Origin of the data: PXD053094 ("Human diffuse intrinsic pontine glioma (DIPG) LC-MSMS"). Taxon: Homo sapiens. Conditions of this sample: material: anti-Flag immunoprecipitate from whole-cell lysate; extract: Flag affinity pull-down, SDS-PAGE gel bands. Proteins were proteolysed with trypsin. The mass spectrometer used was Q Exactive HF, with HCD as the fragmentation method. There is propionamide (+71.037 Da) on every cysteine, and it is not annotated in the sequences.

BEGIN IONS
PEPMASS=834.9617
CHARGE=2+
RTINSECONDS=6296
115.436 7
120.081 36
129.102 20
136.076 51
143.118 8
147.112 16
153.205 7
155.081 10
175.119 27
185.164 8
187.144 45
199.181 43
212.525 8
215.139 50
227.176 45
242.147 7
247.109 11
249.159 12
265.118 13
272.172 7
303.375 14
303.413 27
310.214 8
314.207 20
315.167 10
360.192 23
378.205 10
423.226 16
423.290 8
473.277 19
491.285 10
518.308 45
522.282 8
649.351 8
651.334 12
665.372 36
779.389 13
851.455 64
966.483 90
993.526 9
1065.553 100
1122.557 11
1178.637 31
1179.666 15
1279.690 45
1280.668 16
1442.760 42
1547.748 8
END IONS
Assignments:
175.119: y1 +R
518.308: y4 +PVF
665.372: y5 +F
851.455: y6 +W
966.483: y7 +D
1065.553: y8 +V
1178.637: y9 +L
1279.690: y10 +T
1442.760: y11 +Y
227.176: b2 +IL
491.285: b4 +YT
473.277: b4-H2O
199.181: a2
187.144: internal TL-CO
215.139: internal TL
247.109: internal YT-H2O
265.118: internal YT
314.207: internal TLV
360.192: internal LYT-H2O
378.205: internal LYT
120.081: immonium F
136.076: immonium Y
First choice: ILYTLVDWFPVFR
Confidence: secure
Not ruled out: none found
Elemental formula: C85H121N17O18
Calculated mass: 1667.9076 Da
Mass error: +0.8 ppm
Explained intensity: 74%
Backbone bonds with an ion: 9 of 12
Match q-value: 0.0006
Protein match: Transmembrane protein 43 (TMEM43, Q9BTV4)
Location: 329-341
Observed mass: 1667.909 Da